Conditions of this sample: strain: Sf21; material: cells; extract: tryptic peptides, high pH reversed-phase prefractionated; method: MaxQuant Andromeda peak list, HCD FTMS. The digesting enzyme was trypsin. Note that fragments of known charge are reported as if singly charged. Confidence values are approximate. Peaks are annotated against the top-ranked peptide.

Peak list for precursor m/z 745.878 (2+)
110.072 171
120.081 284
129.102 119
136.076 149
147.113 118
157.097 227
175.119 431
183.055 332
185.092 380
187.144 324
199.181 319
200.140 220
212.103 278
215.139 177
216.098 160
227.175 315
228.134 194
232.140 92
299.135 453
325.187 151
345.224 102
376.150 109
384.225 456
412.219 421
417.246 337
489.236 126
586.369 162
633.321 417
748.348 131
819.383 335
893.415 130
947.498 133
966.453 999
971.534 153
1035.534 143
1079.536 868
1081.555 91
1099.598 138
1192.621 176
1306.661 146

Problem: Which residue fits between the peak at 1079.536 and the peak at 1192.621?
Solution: Between the peaks lies a gap of 113.085, matching leucine or isoleucine (L/I), for which the residue mass is 113.084.

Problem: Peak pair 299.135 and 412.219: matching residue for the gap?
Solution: A gap of 113.084 fits leucine or isoleucine (L/I), residue mass 113.084.

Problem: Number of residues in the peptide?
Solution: The peptide has 13 residues.

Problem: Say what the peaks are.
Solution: [(175.12, "y1"), (417.25, "y3"), (633.32, "y5"), (748.35, "y6"), (819.38, "y7"), (966.45, "y8"), (1079.54, "y9"), (1192.62, "y10"), (1306.66, "y11"), (185.09, "b2"), (299.14, "b3"), (412.22, "b4"), (157.10, "a2"), (384.23, "a4"), (199.18, "II-CO internal"), (200.14, "NI-CO internal"), (212.10, "PN internal"), (227.18, "II internal"), (228.13, "NI internal"), (325.19, "PNI internal"), (120.08, "immonium F")]

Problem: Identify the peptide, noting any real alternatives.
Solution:
#1 SPNIIFADTDLER, 99%

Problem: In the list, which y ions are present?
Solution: y1, y3, y5, y6, y7, y8, y9, y10 and y11.

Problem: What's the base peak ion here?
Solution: The peak at m/z 966.453 is the ion y8, which here means the last 8 residues (FADTDLER), charge 1+.

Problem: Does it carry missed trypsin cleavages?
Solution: Missed cleavages: none.